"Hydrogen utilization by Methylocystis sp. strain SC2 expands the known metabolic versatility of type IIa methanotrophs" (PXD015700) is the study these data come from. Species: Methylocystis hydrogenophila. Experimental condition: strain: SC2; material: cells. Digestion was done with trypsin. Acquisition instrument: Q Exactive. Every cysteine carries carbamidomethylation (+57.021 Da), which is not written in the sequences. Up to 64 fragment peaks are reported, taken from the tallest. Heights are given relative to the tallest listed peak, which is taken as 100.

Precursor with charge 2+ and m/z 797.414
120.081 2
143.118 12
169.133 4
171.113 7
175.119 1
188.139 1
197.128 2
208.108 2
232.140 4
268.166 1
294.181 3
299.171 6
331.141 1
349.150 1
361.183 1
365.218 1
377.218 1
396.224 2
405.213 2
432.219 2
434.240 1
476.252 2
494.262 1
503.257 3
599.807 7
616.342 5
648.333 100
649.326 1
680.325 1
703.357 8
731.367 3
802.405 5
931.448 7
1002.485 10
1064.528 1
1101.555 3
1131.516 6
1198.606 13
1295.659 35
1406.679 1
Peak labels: 648.33: y13++, 1295.66: y13, 1198.61: y12, 143.12: a2, 1002.49: y10, 703.36: y14-H2O++, 599.81: y12++, 171.11: b2, 931.45: y9, 299.17: b3, 802.41: y8, 616.34: y6, 232.14: y2, 169.13: PV-CO internal, 294.18: PPV internal, 503.26: y5, 731.37: y7, 1101.56: y11, 396.22: b4, 432.22: y4, 476.25: b5-NH3, 197.13: PV internal, 365.22: PPVA internal, 175.12: y1, 268.17: PVA internal, 494.26: PPVAE internal, 1406.68: y14-NH3, 361.18: y3
Leading candidate: GIQPPVAEADIAAEGR
Confidence: firm, 99%
PTMs: none
Theoretical neutral mass: 1592.8158 Da
Order not fixed by the main ion series: G1-I2